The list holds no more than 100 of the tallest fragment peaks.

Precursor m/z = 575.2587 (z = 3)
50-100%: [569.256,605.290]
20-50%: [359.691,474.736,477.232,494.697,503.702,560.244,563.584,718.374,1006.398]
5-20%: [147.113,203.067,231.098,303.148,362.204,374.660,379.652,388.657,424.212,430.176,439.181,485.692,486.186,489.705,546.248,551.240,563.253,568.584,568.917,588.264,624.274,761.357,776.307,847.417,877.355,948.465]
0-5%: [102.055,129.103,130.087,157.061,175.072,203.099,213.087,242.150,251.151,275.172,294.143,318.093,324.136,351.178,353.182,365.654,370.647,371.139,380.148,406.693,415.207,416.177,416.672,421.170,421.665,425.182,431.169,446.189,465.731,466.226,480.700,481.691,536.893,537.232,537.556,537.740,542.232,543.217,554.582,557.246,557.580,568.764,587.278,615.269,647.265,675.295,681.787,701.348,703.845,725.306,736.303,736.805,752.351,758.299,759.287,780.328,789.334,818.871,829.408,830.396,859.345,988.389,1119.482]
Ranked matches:
* SDDKNSETEIQDSQK | 99%
Mods: none
Molecular formula: C67H110N20O33
Precursor error: -0.1 ppm
Explained intensity: 82%
Precursor neutral mass: 1722.754 Da
Assigned peaks: 569.26 is prec-H2O³⁺, 605.29 is y5, 718.37 is y6, 503.70 is b9²⁺, 494.70 is b9-H2O²⁺, 359.69 is y6²⁺, 477.23 is y4, 1006.40 is b9, 474.74 is y8²⁺, 560.24 is b10²⁺, 776.31 is b7, 439.18 is b8²⁺, 388.66 is b7²⁺, 847.42 is y7, 761.36 is y13²⁺, 430.18 is b8-H2O²⁺, 948.47 is y8, 203.07 is b2, 588.26 is y5-NH3, 303.15 is y5²⁺, 546.25 is y14³⁺, 379.65 is b7-H2O²⁺, 362.20 is y3, 877.36 is b8, 551.24 is b10-H2O²⁺, 624.27 is b11²⁺, 231.10 is internal ET, 147.11 is y1, 424.21 is y7²⁺, 859.35 is b8-H2O, 587.28 is y5-H2O, 175.07 is a2, 647.27 is b6, 1119.48 is b10, 465.73 is y8-H2O²⁺, 988.39 is b9-H2O, 415.21 is y7-H2O²⁺, 752.35 is y13-H2O²⁺, 615.27 is b11-H2O²⁺, 681.79 is b12²⁺, 466.23 is y8-NH3²⁺, 129.10 is y1-H2O, 818.87 is y14²⁺, 242.15 is internal IQ, 758.30 is b7-H2O, 789.33 is b14²⁺, 294.14 is y5-H2O²⁺, 446.19 is b4, 318.09 is b3, 759.29 is b7-NH3, 213.09 is internal ET-H2O, 725.31 is b13²⁺, 351.18 is y6-NH3²⁺, 701.35 is y6-NH3, 780.33 is b14-H2O²⁺, 703.85 is y12²⁺, 275.17 is y2, 102.06 is immonium E, 130.09 is y1-NH3, 324.14 is b6²⁺, 830.40 is y7-NH3, 829.41 is y7-H2O

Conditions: The sample: run type: standard. Precursors were fragmented using HCD. These are synthetic peptides, not a digest.